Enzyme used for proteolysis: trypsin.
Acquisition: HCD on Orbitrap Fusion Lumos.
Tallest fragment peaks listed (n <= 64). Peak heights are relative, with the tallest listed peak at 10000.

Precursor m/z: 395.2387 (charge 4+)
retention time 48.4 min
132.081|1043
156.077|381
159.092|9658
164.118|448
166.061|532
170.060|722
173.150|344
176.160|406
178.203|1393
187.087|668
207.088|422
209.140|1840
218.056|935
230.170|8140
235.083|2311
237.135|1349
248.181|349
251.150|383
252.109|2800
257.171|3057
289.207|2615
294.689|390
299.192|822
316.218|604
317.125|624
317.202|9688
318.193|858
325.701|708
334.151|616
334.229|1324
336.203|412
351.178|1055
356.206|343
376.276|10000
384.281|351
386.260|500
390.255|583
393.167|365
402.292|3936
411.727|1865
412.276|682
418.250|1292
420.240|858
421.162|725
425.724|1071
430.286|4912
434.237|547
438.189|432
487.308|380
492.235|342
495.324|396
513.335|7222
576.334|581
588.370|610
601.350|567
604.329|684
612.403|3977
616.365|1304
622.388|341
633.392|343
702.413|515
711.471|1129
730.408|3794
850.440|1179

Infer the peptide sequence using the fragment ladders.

Precursor at m/z 395.2387 and 4+, hence neutral mass 1576.926 Da.

y ions: C-terminus first, starting mass water plus a proton (19.018):
y1 376.276: +357.258 = K(+229.16)
y2 513.335: +137.059 = H
y3 612.403: +99.068 = V
y4 711.471: +99.068 = V
From the end of the y ladder to the whole peptide (MH+): 866.46 = residues left unassigned

b-ion series, N-terminus onward, starting at 1.007 (a proton):
b1 317.202: +316.195 = S with the terminal +229.16
b2 430.286: +113.084 = L/I
b3 616.365: +186.079 = W
b4 730.408: +114.043 = N

Joining the ladders at b 730.408 and y 711.471: 137.06 = H

The peptide assignment is [TMT6plex]-SIWNHVVHK[TMT6plex], for which the calculated mass is 1576.924 Da. Note that the steps do not separate L from I.

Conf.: confident
Peaks accounted for:
* 159.09 = imm(W)
* 209.14 = int(HV-CO)
* 230.17 = intact tag
* 237.14 = int(HV)
* 252.11 = int(NH)
* 257.17 = y2²⁺
* 289.21 = a1
* 317.20 = b1
* 336.20 = int(HVV)
* 351.18 = int(NHV)
* 376.28 = y1
* 402.29 = a2
* 412.28 = b2-H2O
* 425.72 = b5-NH3²⁺
* 430.29 = b2
* 434.24 = b5²⁺
* 438.19 = int(WNH)
* 495.32 = y2-H2O
* 513.34 = y2
* 588.37 = a3
* 612.40 = y3
* 616.37 = b3
* 702.41 = a4
* 711.47 = y4
* 730.41 = b4
* 850.44 = b5-NH3